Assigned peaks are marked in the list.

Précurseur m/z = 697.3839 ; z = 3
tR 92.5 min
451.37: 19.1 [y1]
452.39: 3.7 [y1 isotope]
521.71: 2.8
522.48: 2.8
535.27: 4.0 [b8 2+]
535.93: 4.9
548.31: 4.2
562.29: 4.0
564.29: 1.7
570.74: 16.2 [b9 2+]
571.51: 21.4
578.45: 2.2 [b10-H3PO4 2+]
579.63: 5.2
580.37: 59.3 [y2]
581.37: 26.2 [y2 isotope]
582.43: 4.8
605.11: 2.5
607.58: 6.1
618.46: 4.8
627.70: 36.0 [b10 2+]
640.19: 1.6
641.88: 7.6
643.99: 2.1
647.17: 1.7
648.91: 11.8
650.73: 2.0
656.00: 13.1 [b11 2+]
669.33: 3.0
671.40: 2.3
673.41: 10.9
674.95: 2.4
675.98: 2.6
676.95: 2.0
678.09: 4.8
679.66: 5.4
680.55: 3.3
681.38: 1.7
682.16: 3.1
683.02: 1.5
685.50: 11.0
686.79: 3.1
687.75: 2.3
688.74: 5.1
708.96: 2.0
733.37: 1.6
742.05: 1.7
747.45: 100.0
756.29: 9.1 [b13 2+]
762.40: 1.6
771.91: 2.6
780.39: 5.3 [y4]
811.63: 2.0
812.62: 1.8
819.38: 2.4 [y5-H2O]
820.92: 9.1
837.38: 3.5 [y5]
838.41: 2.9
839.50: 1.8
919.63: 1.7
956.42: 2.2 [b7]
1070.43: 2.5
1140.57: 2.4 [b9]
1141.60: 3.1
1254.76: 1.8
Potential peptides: {"(tmtpro)-LAS(ph)GGADLALGSIEK(tmtpro)": "99%"}
Chemical formula: C76[13C]14H155N18[15N]4O31P | Theoretical neutral mass: 2089.1317 Da | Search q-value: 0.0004 | Protein match: Perilipin-1 (Plin1, Q8CGN5) | Residues: 172-186 | Taxon: Mus musculus | Observed mass: 2089.130 Da | Order taken from the database: L1-D7, S12-I13

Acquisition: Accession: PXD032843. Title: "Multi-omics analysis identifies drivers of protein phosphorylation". The material is from Mus musculus. Sample details: strain: Collaborative Cross strains (mixed in multiplex); material: kidney; treatment: fasted 6 hours; extract: Fe-NTA phosphopeptide enrichment; multiplexed samples: male and female mice of 58 Collaborative Cross strains plus pooled reference. The proteins underwent trypsin digestion. Fragmented by CID. The fragment scans are low resolution (about ±0.5 m/z).